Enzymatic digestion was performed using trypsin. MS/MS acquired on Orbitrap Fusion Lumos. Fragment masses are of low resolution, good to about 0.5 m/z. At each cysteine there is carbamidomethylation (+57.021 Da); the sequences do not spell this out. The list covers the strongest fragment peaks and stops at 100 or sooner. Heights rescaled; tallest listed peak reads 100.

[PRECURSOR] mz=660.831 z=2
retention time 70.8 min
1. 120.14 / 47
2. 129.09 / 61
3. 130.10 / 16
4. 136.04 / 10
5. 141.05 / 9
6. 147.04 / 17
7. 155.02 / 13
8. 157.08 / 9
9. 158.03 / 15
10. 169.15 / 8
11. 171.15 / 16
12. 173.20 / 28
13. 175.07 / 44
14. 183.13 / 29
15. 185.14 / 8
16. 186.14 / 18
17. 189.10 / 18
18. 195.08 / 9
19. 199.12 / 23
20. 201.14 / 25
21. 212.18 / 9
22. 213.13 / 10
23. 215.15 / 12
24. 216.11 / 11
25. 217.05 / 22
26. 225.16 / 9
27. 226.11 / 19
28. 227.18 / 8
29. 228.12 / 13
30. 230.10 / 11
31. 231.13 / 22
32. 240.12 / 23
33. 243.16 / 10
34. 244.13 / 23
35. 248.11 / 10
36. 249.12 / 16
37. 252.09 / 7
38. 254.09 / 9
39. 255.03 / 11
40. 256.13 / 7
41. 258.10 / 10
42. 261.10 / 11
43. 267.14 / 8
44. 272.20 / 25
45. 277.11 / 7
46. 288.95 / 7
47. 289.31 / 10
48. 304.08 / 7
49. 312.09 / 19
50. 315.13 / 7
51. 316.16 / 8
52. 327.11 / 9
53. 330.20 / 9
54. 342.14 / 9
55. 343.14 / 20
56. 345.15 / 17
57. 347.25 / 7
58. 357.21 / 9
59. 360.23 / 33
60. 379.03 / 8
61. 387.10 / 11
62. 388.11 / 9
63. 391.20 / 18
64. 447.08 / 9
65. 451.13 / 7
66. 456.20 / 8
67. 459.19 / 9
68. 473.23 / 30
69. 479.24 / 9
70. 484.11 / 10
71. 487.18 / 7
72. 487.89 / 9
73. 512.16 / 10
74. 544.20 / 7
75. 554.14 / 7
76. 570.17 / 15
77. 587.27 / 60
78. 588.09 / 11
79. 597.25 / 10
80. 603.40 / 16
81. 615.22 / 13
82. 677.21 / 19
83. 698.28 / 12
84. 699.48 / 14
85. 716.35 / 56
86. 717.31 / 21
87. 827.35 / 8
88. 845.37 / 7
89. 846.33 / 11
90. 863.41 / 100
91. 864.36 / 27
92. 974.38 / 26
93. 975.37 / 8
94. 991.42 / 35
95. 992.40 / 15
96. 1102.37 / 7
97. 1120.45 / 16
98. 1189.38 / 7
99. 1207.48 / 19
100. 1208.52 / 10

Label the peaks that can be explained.
175.07 -> y1 +R, 360.23 -> y3 +AN, 473.23 -> y4 +L, 587.27 -> y5 +N, 716.35 -> y6 +E, 863.41 -> y7 +F, 991.42 -> y8 +Q, 1120.45 -> y9 +E, 1207.48 -> y10 +S, 201.14 -> b2 +LS, 330.20 -> b3 +E, 157.08 -> y1-H2O, 158.03 -> y1-NH3, 342.14 -> y3-H2O, 343.14 -> y3-NH3, 456.20 -> y4-NH3, 698.28 -> y6-H2O, 845.37 -> y7-H2O, 846.33 -> y7-NH3, 487.18 -> y8-H2O²⁺, 1102.37 -> y9-H2O, 183.13 -> b2-H2O, 312.09 -> b3-H2O, 120.14 -> Imm-F, 588.09 -> y5+i, 864.36 -> y7+i, 992.40 -> y8+i, 1208.52 -> y10+i

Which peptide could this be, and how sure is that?
1. LSEQFENLANR (confident, 99%)

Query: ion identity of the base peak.
m/z 863.41, ion y7, the last 7 residues (FENLANR), charge 1+.

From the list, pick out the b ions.
b2 and b3.